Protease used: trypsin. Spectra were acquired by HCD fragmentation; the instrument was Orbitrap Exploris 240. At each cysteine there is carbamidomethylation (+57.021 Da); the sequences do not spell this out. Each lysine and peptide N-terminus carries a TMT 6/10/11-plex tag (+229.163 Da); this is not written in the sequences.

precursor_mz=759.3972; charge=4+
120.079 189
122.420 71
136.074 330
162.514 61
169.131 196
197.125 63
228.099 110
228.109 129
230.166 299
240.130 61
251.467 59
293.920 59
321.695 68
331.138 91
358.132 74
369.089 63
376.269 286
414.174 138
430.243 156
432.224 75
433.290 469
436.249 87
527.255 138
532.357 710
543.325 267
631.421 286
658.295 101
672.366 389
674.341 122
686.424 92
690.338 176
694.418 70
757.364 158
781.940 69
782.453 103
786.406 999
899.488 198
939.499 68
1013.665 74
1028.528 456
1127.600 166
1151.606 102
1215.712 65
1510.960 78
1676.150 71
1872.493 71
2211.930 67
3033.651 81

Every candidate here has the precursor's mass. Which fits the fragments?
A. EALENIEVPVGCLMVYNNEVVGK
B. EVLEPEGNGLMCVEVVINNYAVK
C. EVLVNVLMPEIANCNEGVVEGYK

A, namely EALENIEVPVGCLMVYNNEVVGK. How many b and y ions match? 11 for A, 1 for B and 1 for C.

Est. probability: 99%
Peak annotations: Imm-Y = 136.07 | int(VP-28) = 169.13 | int(VP) = 197.13 | intact tag = 230.17 | int(GCL) = 331.14 | int(NNE) = 358.13 | y1 = 376.27 | int(PVGC) = 414.17 | b2 = 430.24 | y2 = 433.29 | int(PVGCL) = 527.26 | y3 = 532.36 | b3 = 543.33 | y4 = 631.42 | int(PVGCLM) = 658.30 | b4 = 672.37 | b5 = 786.41 | b6 = 899.49 | b7 = 1028.53 | b8 = 1127.60 | y8 = 1151.61